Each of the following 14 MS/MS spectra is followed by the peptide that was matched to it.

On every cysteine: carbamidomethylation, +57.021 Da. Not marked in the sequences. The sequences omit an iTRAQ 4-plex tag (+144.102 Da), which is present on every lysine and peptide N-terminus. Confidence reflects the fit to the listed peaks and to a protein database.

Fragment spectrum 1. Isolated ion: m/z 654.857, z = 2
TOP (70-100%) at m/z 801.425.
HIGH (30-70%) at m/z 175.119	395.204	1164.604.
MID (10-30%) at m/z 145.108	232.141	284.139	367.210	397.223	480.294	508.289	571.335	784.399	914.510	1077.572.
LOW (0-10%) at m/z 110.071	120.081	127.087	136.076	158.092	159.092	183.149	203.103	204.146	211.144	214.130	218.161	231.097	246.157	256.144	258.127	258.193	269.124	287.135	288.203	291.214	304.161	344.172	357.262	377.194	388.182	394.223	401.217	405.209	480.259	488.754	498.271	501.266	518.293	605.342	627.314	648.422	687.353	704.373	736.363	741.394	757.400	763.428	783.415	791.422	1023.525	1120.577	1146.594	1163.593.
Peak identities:
| m/z | ion |
|---|---|
| 136.076 | imm(Y) |
| 145.108 | tag ion |
| 158.092 | y1-NH3 |
| 159.092 | imm(W) |
| 175.119 | y1 |
| 183.149 | internal LP-CO |
| 203.103 | internal TE-CO |
| 204.146 | a1 |
| 211.144 | internal LP |
| 231.097 | internal TE |
| 232.141 | b1 |
| 256.144 | internal PW-CO |
| 284.139 | internal PW |
| 287.135 | y2-NH3 |
| 304.161 | y2 |
| 367.210 | a2 |
| 377.194 | b2-H2O |
| 388.182 | y3-NH3 |
| 395.204 | b2 |
| 397.223 | internal LPW |
| 401.217 | y6++ |
| 405.209 | y3 |
| 480.294 | a3 |
| 498.271 | internal PWLT |
| 501.266 | y4-NH3 |
| 508.289 | b3 |
| 518.293 | y4 |
| 605.342 | b4 |
| 627.314 | internal PWLTE |
| 704.373 | y5 |
| 763.428 | a5 |
| 783.415 | y6-H2O |
| 784.399 | y6-NH3 |
| 791.422 | b5 |
| 801.425 | y6 |
| 914.510 | y7 |
| 1077.572 | y8 |
Rank 1: SYLPWLTER (secure, 99%)
Modified residues: only the fixed ones
Cleavages seen: 8 of 8
Protein's organism: Mus musculus

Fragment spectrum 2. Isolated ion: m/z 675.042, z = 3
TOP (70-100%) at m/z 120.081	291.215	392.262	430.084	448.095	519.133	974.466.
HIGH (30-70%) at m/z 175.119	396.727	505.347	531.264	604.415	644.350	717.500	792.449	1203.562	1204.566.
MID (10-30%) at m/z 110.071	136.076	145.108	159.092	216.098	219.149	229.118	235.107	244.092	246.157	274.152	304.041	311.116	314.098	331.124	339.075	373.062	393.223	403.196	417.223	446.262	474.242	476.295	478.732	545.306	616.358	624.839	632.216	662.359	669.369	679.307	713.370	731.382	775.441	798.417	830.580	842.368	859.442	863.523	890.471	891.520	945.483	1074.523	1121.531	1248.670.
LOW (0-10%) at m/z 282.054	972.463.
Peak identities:
| m/z | ion |
|---|---|
| 136.076 | imm(Y) |
| 145.108 | tag ion |
| 244.092 | internal GEG |
| 291.215 | y1 |
| 396.727 | b5++ |
| 446.262 | b6++ |
| 476.295 | y3 |
| 624.839 | b9++ |
| 644.350 | y5-H2O |
| 662.359 | y5 |
| 669.369 | parent-NH3+++ |
| 775.441 | y6 |
| 792.449 | b5 |
| 863.523 | a6 |
| 890.471 | y7 |
| 891.520 | b6 |
| 1248.670 | b9 |
Rank 1: RYTLNVLEDLGEGQK (secure, 99%)
Modified residues: only the fixed ones
Cleavages seen: 7 of 14
Protein's organism: Mus musculus

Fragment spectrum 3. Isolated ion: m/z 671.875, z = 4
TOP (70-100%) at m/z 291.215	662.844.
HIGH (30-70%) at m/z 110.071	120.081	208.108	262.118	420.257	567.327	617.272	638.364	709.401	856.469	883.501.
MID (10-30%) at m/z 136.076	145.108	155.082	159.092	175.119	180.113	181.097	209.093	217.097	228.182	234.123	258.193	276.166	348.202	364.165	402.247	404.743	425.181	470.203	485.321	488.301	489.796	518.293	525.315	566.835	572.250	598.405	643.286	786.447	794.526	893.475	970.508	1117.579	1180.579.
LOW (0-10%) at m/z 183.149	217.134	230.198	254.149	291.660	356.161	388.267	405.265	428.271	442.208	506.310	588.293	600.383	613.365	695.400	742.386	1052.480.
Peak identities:
| m/z | ion |
|---|---|
| 110.071 | imm(H) |
| 145.108 | tag ion |
| 175.119 | y1 |
| 291.660 | b5++ |
| 348.202 | b6++ |
| 404.743 | b7++ |
| 489.796 | b9++ |
| 525.315 | b10++ |
| 600.383 | y5 |
| 695.400 | b6 |
| 786.447 | y7 |
| 883.501 | y8 |
Rank 1: AATHGLILGALQEDGPLPGELAQLR (probable, 90%)
Modified residues: only the fixed ones
Cleavages seen: 9 of 24
Protein's organism: Mus musculus

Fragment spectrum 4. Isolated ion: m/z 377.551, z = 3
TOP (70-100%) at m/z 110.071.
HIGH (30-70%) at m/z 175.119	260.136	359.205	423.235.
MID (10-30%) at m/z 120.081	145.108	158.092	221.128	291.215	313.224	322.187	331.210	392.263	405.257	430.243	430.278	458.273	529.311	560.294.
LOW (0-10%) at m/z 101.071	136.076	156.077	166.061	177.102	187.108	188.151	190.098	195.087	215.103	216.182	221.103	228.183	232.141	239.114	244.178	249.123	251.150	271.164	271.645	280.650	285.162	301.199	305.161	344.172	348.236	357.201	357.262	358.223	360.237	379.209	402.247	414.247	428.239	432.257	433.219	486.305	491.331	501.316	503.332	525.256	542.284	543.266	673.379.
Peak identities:
| m/z | ion |
|---|---|
| 110.071 | imm(H) |
| 120.081 | imm(F) |
| 145.108 | tag ion |
| 158.092 | y1-NH3 |
| 175.119 | y1 |
| 221.103 | internal HT-H2O |
| 221.128 | internal TF-CO |
| 232.141 | a1 |
| 239.114 | internal HT |
| 249.123 | internal TF |
| 251.150 | internal LH |
| 260.136 | b1 |
| 271.645 | y4-H2O++ |
| 280.650 | y4++ |
| 305.161 | y2-NH3 |
| 322.187 | y2 |
| 331.210 | a2 |
| 359.205 | b2 |
| 423.235 | y3 |
| 430.278 | a3 |
| 458.273 | b3 |
| 542.284 | y4-H2O |
| 543.266 | y4-NH3 |
| 560.294 | y4 |
| 673.379 | y5 |
Rank 1: DVVLHTFR (secure, 99%)
Modified residues: only the fixed ones
Cleavages seen: 7 of 7
Protein's organism: Mus musculus

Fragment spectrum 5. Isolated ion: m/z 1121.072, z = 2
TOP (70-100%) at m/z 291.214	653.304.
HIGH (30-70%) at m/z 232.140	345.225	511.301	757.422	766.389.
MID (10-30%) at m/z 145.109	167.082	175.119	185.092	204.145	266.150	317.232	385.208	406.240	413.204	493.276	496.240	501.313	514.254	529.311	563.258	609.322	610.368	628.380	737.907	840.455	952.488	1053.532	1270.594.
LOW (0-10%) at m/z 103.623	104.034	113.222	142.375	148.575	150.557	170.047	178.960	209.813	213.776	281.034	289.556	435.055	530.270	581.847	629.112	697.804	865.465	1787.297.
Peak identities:
| m/z | ion |
|---|---|
| 145.109 | tag ion |
| 167.082 | internal PS-H2O |
| 185.092 | internal PS |
| 204.145 | a1 |
| 232.140 | b1 |
| 291.214 | y1 |
| 317.232 | a2 |
| 345.225 | b2 |
| 406.240 | y2 |
| 413.204 | internal PSVE |
| 493.276 | y3 |
| 501.313 | a4 |
| 511.301 | b4-H2O |
| 514.254 | internal PSVET |
| 529.311 | b4 |
| 610.368 | b5-H2O |
| 628.380 | b5 |
| 653.304 | y4 |
| 757.422 | b6 |
| 766.389 | y5 |
| 840.455 | b7-H2O |
| 865.465 | y6 |
| 952.488 | y7 |
| 1053.532 | y8 |
| 1270.594 | y10 |
Rank 1: SLPSVETLGCTSVICSDK (secure, 99%)
Modified residues: only the fixed ones
Cleavages seen: 14 of 17

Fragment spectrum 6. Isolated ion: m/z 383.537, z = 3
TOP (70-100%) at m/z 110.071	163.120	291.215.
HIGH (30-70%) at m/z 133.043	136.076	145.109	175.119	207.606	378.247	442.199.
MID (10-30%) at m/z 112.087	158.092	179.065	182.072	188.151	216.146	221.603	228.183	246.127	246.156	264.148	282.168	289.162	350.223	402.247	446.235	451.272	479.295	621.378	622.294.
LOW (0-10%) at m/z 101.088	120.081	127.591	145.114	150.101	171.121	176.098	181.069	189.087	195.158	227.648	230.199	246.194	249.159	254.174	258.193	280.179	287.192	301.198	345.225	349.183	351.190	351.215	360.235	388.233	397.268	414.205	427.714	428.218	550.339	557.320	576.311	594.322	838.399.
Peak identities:
| m/z | ion |
|---|---|
| 110.071 | imm(H) |
| 133.043 | imm(C(cam)) |
| 145.109 | tag ion |
| 221.603 | b2++ |
| 254.174 | a1 |
| 282.168 | b1 |
| 291.215 | y1 |
| 360.235 | y2-H2O |
| 378.247 | y2 |
| 414.205 | a2 |
| 442.199 | b2 |
| 479.295 | y3 |
| 576.311 | y4-H2O |
| 594.322 | y4 |
Rank 1: HCLDTSK (secure, 99%)
Modified residues: only the fixed ones
Cleavages seen: 6 of 6
Protein's organism: Mus musculus

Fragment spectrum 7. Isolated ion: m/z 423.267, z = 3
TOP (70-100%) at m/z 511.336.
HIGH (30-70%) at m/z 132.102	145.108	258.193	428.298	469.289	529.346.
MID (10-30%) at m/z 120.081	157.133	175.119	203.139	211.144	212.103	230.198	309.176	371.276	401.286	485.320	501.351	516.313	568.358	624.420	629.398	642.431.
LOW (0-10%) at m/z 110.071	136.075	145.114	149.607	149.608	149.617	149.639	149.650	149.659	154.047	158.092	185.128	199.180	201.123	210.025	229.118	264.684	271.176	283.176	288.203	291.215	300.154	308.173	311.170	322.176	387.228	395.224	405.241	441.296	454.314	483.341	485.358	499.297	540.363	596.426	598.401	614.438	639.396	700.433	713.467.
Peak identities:
| m/z | ion |
|---|---|
| 145.108 | tag ion |
| 158.092 | y1-NH3 |
| 175.119 | y1 |
| 230.198 | a1 |
| 258.193 | b1 |
| 271.176 | y2-NH3 |
| 288.203 | y2 |
| 300.154 | internal ALD |
| 311.170 | internal PNV |
| 401.286 | y3 |
| 441.296 | a3 |
| 469.289 | b3 |
| 516.313 | y4 |
| 540.363 | a4 |
| 568.358 | b4 |
| 629.398 | y5 |
| 639.396 | b5 |
| 700.433 | y6 |
Rank 1: LPNVALDLLR (secure, 99%)
Modified residues: only the fixed ones
Cleavages seen: 8 of 9
Protein's organism: Mus musculus

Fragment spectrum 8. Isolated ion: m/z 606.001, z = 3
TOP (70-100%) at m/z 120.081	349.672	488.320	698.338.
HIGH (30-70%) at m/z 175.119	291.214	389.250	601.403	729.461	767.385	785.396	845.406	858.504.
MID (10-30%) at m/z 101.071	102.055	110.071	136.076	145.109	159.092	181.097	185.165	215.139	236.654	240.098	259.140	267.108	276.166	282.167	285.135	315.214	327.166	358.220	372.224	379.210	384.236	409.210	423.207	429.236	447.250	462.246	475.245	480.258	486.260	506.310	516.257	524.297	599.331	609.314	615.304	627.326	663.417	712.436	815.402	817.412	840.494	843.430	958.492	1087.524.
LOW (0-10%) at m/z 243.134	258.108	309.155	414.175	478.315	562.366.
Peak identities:
| m/z | ion |
|---|---|
| 101.071 | imm(Q) |
| 102.055 | imm(E) |
| 110.071 | imm(H) |
| 120.081 | imm(F) |
| 145.109 | tag ion |
| 175.119 | y1 |
| 215.139 | internal LT |
| 240.098 | internal EQ-H2O |
| 243.134 | internal LE |
| 258.108 | internal EQ |
| 259.140 | y2-NH3 |
| 276.166 | y2 |
| 282.167 | b1 |
| 349.672 | b5++ |
| 372.224 | y3-NH3 |
| 389.250 | y3 |
| 423.207 | b6++ |
| 429.236 | b2 |
| 486.260 | b3 |
| 488.320 | y4 |
| 601.403 | y5 |
| 698.338 | b5 |
| 712.436 | y6-NH3 |
| 729.461 | y6 |
| 817.412 | a6 |
| 840.494 | y7-H2O |
| 845.406 | b6 |
| 858.504 | y7 |
| 958.492 | b7 |
| 1087.524 | b8 |
Rank 1: HFGPDFLEQIVLTR (secure, 99%)
Modified residues: only the fixed ones
Cleavages seen: 12 of 13
Protein's organism: Mus musculus

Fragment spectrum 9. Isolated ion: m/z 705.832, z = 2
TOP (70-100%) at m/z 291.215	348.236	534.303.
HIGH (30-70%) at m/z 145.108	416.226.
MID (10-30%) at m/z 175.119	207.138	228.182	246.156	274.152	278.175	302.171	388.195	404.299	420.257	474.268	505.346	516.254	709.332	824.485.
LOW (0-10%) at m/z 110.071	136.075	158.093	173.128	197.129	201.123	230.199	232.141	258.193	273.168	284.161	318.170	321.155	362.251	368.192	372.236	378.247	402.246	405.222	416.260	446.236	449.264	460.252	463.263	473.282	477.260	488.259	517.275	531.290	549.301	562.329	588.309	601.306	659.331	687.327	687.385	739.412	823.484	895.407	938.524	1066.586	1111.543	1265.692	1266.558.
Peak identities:
| m/z | ion |
|---|---|
| 145.108 | tag ion |
| 246.156 | a1 |
| 274.152 | b1 |
| 291.215 | y1 |
| 388.195 | b2 |
| 402.246 | y2-H2O |
| 420.257 | y2 |
| 488.259 | a3 |
| 516.254 | b3 |
| 531.290 | y3-H2O |
| 549.301 | y3 |
| 709.332 | y4 |
| 895.407 | y5 |
Rank 1: ENQWCEEK (secure, 99%)
Modified residues: only the fixed ones
Cleavages seen: 7 of 7
Protein's organism: Mus musculus

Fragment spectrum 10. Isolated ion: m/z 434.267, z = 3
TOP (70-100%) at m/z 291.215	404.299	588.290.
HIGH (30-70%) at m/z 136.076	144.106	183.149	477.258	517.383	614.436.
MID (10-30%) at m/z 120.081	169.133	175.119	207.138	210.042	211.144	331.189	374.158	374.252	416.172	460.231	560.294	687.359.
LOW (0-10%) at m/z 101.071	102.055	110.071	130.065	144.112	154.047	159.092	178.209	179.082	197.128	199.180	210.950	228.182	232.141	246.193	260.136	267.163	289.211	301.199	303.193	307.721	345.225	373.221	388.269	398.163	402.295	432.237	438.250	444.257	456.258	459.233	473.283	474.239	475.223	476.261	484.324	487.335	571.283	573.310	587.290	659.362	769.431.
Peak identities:
| m/z | ion |
|---|---|
| 101.071 | imm(Q) |
| 102.055 | imm(E) |
| 159.092 | imm(W) |
| 169.133 | internal VP-CO |
| 183.149 | internal PL-CO |
| 197.128 | internal VP |
| 211.144 | internal PL |
| 291.215 | y1 |
| 303.193 | a1 |
| 307.721 | y4++ |
| 331.189 | b1 |
| 404.299 | y2 |
| 432.237 | a2 |
| 460.231 | b2 |
| 517.383 | y3 |
| 560.294 | a3 |
| 588.290 | b3 |
| 614.436 | y4 |
| 659.362 | a4 |
| 687.359 | b4 |
Rank 1: WEQVPLIK (secure, 99%)
Modified residues: only the fixed ones
Cleavages seen: 7 of 7
Protein's organism: Mus musculus

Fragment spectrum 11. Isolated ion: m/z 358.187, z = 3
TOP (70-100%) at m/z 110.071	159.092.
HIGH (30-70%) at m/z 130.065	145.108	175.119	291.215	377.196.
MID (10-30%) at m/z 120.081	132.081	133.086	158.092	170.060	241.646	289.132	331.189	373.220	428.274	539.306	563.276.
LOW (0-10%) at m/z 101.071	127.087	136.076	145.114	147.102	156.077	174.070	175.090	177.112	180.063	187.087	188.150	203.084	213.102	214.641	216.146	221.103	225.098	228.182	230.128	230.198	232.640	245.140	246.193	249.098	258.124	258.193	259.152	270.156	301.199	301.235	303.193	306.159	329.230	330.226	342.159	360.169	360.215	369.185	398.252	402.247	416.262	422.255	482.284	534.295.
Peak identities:
| m/z | ion |
|---|---|
| 110.071 | imm(H) |
| 145.108 | tag ion |
| 158.092 | y1-NH3 |
| 159.092 | imm(W) |
| 175.090 | internal AM-CO |
| 175.119 | y1 |
| 203.084 | internal AM |
| 230.128 | internal WA-CO |
| 230.198 | a1 |
| 258.124 | internal WA |
| 258.193 | b1 |
| 289.132 | y2-NH3 |
| 306.159 | y2 |
| 342.159 | y5-NH3++ |
| 360.169 | y3-NH3 |
| 373.220 | b2 |
| 377.196 | y3 |
| 482.284 | a3 |
| 563.276 | y4 |
Rank 1: IDHWAMR (secure, 99%)
Modified residues: only the fixed ones
Cleavages seen: 6 of 6
Protein's organism: Mus musculus

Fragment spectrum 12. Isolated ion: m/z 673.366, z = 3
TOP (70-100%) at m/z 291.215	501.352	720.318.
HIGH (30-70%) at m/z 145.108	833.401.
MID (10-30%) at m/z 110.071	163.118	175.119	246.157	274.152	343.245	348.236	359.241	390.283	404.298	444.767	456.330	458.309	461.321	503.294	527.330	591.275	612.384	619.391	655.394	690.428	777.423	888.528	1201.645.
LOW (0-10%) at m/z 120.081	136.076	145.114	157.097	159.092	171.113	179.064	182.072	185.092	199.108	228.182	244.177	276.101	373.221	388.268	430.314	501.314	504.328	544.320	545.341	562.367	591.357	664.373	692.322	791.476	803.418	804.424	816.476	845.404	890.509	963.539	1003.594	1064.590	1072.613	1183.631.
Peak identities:
| m/z | ion |
|---|---|
| 145.108 | tag ion |
| 246.157 | a1 |
| 274.152 | b1 |
| 291.215 | y1 |
| 390.283 | y2 |
| 444.767 | y7++ |
| 501.314 | y3-NH3 |
| 591.275 | b4 |
| 619.391 | y4 |
| 690.428 | y5 |
| 692.322 | a5 |
| 720.318 | b5 |
| 791.476 | y6 |
| 833.401 | b6 |
| 888.528 | y7 |
| 1072.613 | y9 |
Rank 1: ETSEELLPSPTATQVK (secure, 99%)
Modified residues: only the fixed ones
Cleavages seen: 11 of 15
Protein's organism: Mus musculus

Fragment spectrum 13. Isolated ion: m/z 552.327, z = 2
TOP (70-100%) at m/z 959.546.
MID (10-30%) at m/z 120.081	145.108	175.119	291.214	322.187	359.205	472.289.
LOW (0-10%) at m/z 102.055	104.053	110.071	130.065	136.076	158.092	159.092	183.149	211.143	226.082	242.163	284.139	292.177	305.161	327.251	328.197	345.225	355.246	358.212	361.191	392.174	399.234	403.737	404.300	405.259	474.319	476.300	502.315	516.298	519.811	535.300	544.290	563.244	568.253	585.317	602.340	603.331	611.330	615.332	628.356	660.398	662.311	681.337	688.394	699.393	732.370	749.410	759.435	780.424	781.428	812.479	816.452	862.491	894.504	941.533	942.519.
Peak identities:
| m/z | ion |
|---|---|
| 120.081 | imm(F) |
| 145.108 | tag ion |
| 158.092 | y1-NH3 |
| 159.092 | imm(W) |
| 175.119 | y1 |
| 242.163 | b1 |
| 327.251 | a2 |
| 328.197 | y3-NH3 |
| 345.225 | y3 |
| 355.246 | b2 |
| 399.234 | y4-NH3 |
| 474.319 | a3 |
| 502.315 | b3 |
| 585.317 | y5-NH3 |
| 602.340 | y5 |
| 660.398 | a4 |
| 688.394 | b4 |
| 749.410 | y6 |
| 759.435 | b5 |
| 816.452 | b6 |
| 862.491 | y7 |
Rank 1: PLFWAGLR (probable, 90%)
Modified residues: only the fixed ones
Cleavages seen: 7 of 7
Likely interfering peptide: FLAPWIGR, 2+, precursor 552.33. Ions: b2 405.259, b3 476.300, y5 628.356, y6 699.393, y7 812.479

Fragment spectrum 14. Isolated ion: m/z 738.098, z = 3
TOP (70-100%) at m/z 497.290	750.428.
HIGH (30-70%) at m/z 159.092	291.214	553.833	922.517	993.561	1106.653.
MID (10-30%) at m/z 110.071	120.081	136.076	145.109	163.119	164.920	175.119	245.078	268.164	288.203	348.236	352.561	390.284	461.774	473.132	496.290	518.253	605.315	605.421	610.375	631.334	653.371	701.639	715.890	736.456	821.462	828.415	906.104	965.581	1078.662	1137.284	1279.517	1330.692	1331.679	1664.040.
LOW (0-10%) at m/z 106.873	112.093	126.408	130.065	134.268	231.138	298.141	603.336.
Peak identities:
| m/z | ion |
|---|---|
| 145.109 | tag ion |
| 159.092 | imm(W) |
| 175.119 | y1 |
| 268.164 | internal PGL |
| 461.774 | b7++ |
| 497.290 | b8++ |
| 553.833 | b9++ |
| 610.375 | b10++ |
| 653.371 | y7 |
| 736.456 | b6 |
| 750.428 | y8 |
| 821.462 | y9 |
| 922.517 | y10 |
| 965.581 | a8 |
| 993.561 | b8 |
| 1078.662 | a9 |
| 1106.653 | b9 |
Rank 1: RPPALGWALLATAPGPGLGPR (secure, 99%)
Modified residues: only the fixed ones
Cleavages seen: 10 of 20
Protein's organism: Mus musculus

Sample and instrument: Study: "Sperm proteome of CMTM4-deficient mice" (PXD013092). The sample analysed here came from Mus musculus. Sample details: material: sperm; itraq mix: Cmtm4 knockout and wild type. Protease: trypsin. The instrument in this experiment was Q Exactive.